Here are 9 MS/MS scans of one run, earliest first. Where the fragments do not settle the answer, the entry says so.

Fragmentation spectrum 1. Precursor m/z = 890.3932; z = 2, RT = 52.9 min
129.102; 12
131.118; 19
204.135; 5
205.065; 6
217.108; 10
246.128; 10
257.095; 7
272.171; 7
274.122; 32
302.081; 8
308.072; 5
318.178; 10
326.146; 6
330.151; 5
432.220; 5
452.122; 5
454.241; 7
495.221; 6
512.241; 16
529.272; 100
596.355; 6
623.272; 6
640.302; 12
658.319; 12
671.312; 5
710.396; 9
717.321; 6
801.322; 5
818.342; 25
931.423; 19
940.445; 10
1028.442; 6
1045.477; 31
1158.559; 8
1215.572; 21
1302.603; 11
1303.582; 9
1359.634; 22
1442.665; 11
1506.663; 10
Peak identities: none made
Likeliest peptide: no reliable match
Measured neutral mass: 1778.772 Da

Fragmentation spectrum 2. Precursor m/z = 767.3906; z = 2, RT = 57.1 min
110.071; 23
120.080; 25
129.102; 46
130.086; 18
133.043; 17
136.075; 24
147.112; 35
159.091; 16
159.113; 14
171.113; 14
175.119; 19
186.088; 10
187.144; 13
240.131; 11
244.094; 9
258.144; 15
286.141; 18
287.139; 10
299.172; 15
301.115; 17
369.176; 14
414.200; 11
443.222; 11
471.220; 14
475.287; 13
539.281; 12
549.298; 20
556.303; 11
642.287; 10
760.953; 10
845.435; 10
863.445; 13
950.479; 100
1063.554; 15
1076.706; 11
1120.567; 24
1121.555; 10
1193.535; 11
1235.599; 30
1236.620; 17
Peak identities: 147.112 [y1]; 475.287 [y4]; 863.445 [y8]; 950.479 [y9]; 1063.554 [y10]; 1120.567 [y11]; 1235.599 [y12]; 171.113 [b2]; 299.172 [b3]; 414.200 [b4]; 471.220 [b5]; 129.102 [y1-H2O]; 130.086 [y1-NH3]; 845.435 [y8-H2O]; 443.222 [a5]; 186.088 [GQ internal]; 244.094 [QD internal]; 258.144 [GIS internal]; 286.141 [DGI internal]; 301.115 [GQD internal]
Likeliest peptide: IGQDGISTS[Formyl]ATTNLK
Conf.: 35%
Runners-up: IGQDGIST[Formyl]SATTNLK (25%); IGQDGISTSAT[Formyl]TNLK (25%)
The doubt is over which residue is modified.
Source protein: Apolipoprotein B-100 (APOB, P04114)
Measured neutral mass: 1532.767 Da

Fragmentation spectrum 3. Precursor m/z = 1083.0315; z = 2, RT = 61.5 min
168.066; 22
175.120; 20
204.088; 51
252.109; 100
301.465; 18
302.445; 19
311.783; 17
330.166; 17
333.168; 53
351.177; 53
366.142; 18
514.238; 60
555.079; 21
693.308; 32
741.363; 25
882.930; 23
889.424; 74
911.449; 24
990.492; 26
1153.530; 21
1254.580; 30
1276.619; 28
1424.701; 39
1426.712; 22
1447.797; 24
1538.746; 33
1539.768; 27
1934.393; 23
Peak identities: 693.308 [y6]; 889.424 [y8]; 990.492 [y9]; 1153.530 [y10]; 1254.580 [y11]; 1424.701 [y13]; 1538.746 [y14]; 252.109 [b2]; 351.177 [b3]; 514.238 [b4]; 741.363 [b6]; 1276.619 [b11]; 333.168 [b3-H2O]
Likeliest peptide: HNVYINGITYTPVS[Formyl]STNEK
Conf.: 35%
Runners-up: HNVYINGITYTPVSS[Formyl]TNEK (35%); HNVYINGITYTPVSST[Formyl]NEK (20%)
The doubt is over which residue is modified.
Source protein: Alpha-2-macroglobulin (A2M, P01023)
Measured neutral mass: 2164.048 Da

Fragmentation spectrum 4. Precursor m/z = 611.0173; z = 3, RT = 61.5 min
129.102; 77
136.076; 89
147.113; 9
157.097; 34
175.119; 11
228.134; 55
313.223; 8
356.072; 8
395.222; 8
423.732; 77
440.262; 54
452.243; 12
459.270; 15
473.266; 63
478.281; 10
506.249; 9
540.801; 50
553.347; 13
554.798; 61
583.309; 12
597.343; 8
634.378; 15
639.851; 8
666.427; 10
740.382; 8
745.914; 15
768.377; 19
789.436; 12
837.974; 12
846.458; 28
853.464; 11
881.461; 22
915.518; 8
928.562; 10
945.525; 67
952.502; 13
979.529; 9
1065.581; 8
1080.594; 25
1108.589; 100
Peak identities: none made
Likeliest peptide: no reliable match
Measured neutral mass: 1830.030 Da

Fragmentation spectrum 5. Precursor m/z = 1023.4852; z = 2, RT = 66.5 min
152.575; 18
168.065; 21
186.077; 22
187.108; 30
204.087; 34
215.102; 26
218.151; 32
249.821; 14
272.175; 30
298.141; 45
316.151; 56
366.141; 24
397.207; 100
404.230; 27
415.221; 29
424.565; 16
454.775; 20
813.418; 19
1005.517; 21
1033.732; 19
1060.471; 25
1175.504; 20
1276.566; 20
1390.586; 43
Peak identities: 218.151 [y2]; 404.230 [y3]; 1060.471 [y9]; 1175.504 [y10]; 1276.566 [y11]; 1390.586 [y12]; 215.102 [b2]; 316.151 [b3]; 415.221 [b4]; 298.141 [b3-H2O]; 397.207 [b4-H2O]; 187.108 [a2]
Likeliest peptide: DVTVLQNTDGNNNE[Carbamidomethyl]AWAK
Conf.: 65%
Measured neutral mass: 2044.956 Da

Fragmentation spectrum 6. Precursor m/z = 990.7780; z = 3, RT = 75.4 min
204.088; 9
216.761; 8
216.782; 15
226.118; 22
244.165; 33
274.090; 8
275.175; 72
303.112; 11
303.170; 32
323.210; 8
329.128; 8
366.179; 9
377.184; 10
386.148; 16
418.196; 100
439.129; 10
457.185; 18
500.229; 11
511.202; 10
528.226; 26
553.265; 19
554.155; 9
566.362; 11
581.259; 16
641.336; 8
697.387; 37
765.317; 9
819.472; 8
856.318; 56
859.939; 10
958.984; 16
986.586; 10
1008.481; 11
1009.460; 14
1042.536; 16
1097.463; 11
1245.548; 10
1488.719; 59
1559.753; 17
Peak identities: 244.165 [y2]; 697.387 [y6]; 1042.536 [y9]; 1488.719 [y13]; 1559.753 [y14]; 303.170 [b2]; 418.196 [b3]; 581.259 [b4]; 856.318 [b6]; 275.175 [a2]; 553.265 [a4]; 226.118 [PQ internal]; 303.112 [C[Carbamidomethyl]AA internal]; 386.148 [PQC[Carbamidomethyl] internal]; 439.129 [DYC[Carbamidomethyl] internal]; 457.185 [PQC[Carbamidomethyl]A internal]; 528.226 [PQC[Carbamidomethyl]AA internal]; 554.155 [DYC[Carbamidomethyl]D internal]
Likeliest peptide: [Delta:H(2)C(2)]-LYDYC[Carbamidomethyl]DVPQC[Carbamidomethyl]AAPSFDC[Carbamidomethyl]GKPQVEPK
Conf.: 40%
Measured neutral mass: 2969.312 Da

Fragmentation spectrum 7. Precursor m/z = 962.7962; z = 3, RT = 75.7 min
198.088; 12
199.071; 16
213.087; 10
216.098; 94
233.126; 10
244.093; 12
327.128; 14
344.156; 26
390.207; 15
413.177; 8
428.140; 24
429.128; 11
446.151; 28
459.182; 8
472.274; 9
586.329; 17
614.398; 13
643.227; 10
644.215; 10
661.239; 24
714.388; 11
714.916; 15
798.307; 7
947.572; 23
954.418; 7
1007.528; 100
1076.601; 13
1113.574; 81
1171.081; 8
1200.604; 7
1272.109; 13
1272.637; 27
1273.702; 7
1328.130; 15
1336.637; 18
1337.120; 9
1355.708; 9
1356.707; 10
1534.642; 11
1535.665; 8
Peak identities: 614.398 [y6]; 947.572 [y9]; 1076.601 [y10]; 714.916 [y13^2]; 1007.528 [y18^2]; 1113.574 [y20^2]; 1171.081 [y21^2]; 1272.109 [y23^2]; 216.098 [b2]; 344.156 [b3]; 459.182 [b4]; 661.239 [b6]; 198.088 [b2-H2O]; 199.071 [b2-NH3]; 327.128 [b3-NH3]; 643.227 [b6-H2O]; 644.215 [b6-NH3]; 213.087 [DP internal]; 244.093 [QS[Formyl] internal]; 446.151 [QS[Formyl]SD internal]
Likeliest peptide: SQQS[Formyl]SDPDPNC[Carbamidomethyl]VDRPVEGYLAVAVVR
Conf.: 20%
Runners-up: SQQSS[Formyl]DPDPNC[Carbamidomethyl]VDRPVEGYLAVAVVR (20%)
The doubt is over which residue is modified.
Measured neutral mass: 2885.367 Da

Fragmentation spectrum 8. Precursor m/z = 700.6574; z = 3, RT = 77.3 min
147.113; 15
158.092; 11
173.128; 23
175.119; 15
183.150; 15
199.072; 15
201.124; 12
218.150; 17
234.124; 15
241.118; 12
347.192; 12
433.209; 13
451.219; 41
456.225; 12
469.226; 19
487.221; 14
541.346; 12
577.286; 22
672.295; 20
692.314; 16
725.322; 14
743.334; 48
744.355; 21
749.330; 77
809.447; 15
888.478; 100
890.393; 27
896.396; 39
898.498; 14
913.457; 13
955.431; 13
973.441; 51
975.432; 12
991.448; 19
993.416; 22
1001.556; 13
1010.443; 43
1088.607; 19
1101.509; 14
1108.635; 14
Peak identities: 147.113 [y1]; 218.150 [y2]; 347.192 [y3]; 577.286 [y5]; 692.314 [y6]; 749.330 [y7]; 896.396 [y8]; 1010.443 [y9]; 456.225 [b3]; 672.295 [b5]; 743.334 [b6]; 890.393 [b7]; 991.448 [b8]; 201.124 [y2-NH3]; 993.416 [y9-NH3]; 725.322 [b6-H2O]; 973.441 [b8-H2O]; 487.221 [b8-H2O^2]
Likeliest peptide: [Acetyl]-LYHSEAFTVNFGDTEEAK
Conf.: 85%
Elemental formula: C94H134N22O33
Precursor error: +1.0 ppm
Source protein: Alpha-1-antitrypsin (SERPINA1, P01009)
Measured neutral mass: 2098.950 Da

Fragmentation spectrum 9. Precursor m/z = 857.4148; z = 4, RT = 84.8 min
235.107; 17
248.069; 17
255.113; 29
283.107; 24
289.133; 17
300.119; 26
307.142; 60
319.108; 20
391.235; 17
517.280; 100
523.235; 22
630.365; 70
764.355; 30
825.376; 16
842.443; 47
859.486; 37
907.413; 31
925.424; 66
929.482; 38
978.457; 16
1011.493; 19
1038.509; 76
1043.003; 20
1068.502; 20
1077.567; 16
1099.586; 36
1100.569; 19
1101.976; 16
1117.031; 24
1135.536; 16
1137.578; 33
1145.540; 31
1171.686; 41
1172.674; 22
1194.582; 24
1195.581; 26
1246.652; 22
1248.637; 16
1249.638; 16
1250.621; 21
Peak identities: 307.142 [y2]; 517.280 [y4]; 630.365 [y5]; 842.443 [y7]; 929.482 [y8]; 1099.586 [y10]; 1246.652 [y11]; 1068.502 [y18^2]; 1117.031 [y19^2]; 1145.540 [y20^2]; 1011.493 [y27^3]; 235.107 [b2]; 523.235 [b4]; 925.424 [b8]; 1038.509 [b9]; 1137.578 [b10]; 1194.582 [b11]; 289.133 [y2-H2O]; 907.413 [b8-H2O]; 248.069 [SC[Carbamidomethyl] internal]; 300.119 [PN[Deamidated]S internal]; 1195.581 [b11 isotope]
Likeliest peptide: FSC[Carbamidomethyl]KPGFTIVGPN[Deamidated]SVQC[Carbamidomethyl]YHFGLSPDLPIC[Carbamidomethyl]K
Conf.: 60%
Runners-up: FSC[Carbamidomethyl]KPGFTIVGPNSVQ[Deamidated]C[Carbamidomethyl]YHFGLSPDLPIC[Carbamidomethyl]K (35%)
The doubt is over which residue is modified.
Source protein: Complement factor H (CFH, P08603)
Measured neutral mass: 3425.630 Da

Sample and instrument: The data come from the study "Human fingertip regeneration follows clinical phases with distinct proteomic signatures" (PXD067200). Material from Homo sapiens was analysed. Sample conditions: material: wound fluid; clinical group: fingertip amputation wound; treatment: silicone finger cap. Protease for the digest: trypsin. MS/MS acquired on Q Exactive HF.